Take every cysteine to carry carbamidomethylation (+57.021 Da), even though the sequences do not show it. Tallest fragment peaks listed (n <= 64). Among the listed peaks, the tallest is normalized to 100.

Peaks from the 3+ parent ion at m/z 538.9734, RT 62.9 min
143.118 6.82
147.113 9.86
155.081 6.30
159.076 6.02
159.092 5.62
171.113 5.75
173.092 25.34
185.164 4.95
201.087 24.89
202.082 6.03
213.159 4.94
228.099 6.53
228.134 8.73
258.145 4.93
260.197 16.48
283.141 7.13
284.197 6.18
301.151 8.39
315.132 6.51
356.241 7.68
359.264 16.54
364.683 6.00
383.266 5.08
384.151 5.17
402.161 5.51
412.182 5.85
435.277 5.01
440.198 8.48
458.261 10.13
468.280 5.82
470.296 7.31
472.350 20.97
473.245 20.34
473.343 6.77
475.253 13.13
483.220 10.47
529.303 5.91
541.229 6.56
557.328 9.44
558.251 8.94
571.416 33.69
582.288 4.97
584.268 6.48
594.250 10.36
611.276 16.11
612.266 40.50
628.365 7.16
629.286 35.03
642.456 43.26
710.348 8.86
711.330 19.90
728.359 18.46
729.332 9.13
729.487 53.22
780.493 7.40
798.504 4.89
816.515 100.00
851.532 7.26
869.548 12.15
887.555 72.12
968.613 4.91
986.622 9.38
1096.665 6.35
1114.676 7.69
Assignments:
147.113 → y_1
260.197 → y_2
359.264 → y_3
472.350 → y_4
571.416 → y_5
642.456 → y_6
729.487 → y_7
816.515 → y_8
887.555 → y_9
986.622 → y_10
1114.676 → y_12
201.087 → b_2
315.132 → b_3
402.161 → b_4
558.251 → b_6
629.286 → b_7
728.359 → b_8
356.241 → y_7-H2O^2
798.504 → y_8-H2O
869.548 → y_9-H2O
435.277 → y_9-H2O^2
968.613 → y_10-H2O
1096.665 → y_12-H2O
384.151 → b_4-H2O
483.220 → b_5-H2O
541.229 → b_6-NH3
611.276 → b_7-H2O
612.266 → b_7-NH3
710.348 → b_8-H2O
711.330 → b_8-NH3
173.092 → a_2
143.118 → internal-AV-CO
159.076 → internal-AS
171.113 → internal-AV
185.164 → internal-VL-CO
202.082 → internal-NS
213.159 → internal-VL
228.134 → internal-VGA
258.145 → internal-VAS
283.141 → internal-NSV-H2O
284.197 → internal-AVL
301.151 → internal-NSV
383.266 → internal-AVLV
Possible peptides:
1. AENSVGAVASSAVLVIK (0.99)
PTMs: none
Monoisotopic mass: 1613.8988 Da
Precursor error: -0.3 ppm
Bond coverage: 15 of 16
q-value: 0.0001
Species: Mus musculus

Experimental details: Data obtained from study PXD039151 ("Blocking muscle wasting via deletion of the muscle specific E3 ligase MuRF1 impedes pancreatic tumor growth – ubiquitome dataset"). Taxon: Mus musculus. Recorded for this sample: material: tibialis anterior muscle (pooled); extract: diGly (K-ε-GG) ubiquitin remnant peptide enrichment. The peptides result from digestion with trypsin. Instrument and fragmentation method: Orbitrap Fusion Lumos, HCD.